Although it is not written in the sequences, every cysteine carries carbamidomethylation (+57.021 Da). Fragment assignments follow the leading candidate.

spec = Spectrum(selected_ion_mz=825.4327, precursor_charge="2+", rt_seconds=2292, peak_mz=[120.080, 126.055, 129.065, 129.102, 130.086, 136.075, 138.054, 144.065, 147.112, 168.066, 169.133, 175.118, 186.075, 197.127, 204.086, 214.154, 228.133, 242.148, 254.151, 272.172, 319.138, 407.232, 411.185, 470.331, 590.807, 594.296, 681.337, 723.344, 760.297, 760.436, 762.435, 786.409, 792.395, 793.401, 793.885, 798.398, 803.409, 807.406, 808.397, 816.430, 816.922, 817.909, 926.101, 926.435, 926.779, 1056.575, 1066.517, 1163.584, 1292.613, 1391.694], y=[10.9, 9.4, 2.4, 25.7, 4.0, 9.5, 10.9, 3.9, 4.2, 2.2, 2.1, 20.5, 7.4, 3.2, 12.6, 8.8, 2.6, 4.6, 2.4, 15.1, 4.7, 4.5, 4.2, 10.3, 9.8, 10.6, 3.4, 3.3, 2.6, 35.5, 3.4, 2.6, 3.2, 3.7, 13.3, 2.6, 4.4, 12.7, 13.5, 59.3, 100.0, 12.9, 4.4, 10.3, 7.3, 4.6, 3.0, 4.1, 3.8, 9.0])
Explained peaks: y1 (175.118); y5 (594.296); y6 (723.344); y10(2+) (590.807); b2 (242.148); b9 (1056.575); y10-17 (1163.584); y11-17 (1292.613); y12-17 (1391.694); a2 (214.154); parent-18(2+) (816.430); parent-17(2+) (816.922); Y immonium (136.075)
Candidate sequences:
1. QIVETSRLEAANYR (probable)
Modified residues: none; Monoisotopic mass: 1648.8533 Da; Neutral mass: 1648.851 Da; Stretches of unproven order: Q1-I2, V3-E4, T5-L8, A10-Y13

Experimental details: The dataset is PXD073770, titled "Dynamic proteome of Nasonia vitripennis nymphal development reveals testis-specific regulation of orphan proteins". Sample origin: Nasonia vitripennis. Protease for the digest: trypsin. For these measurements the instrument was Q Exactive HF.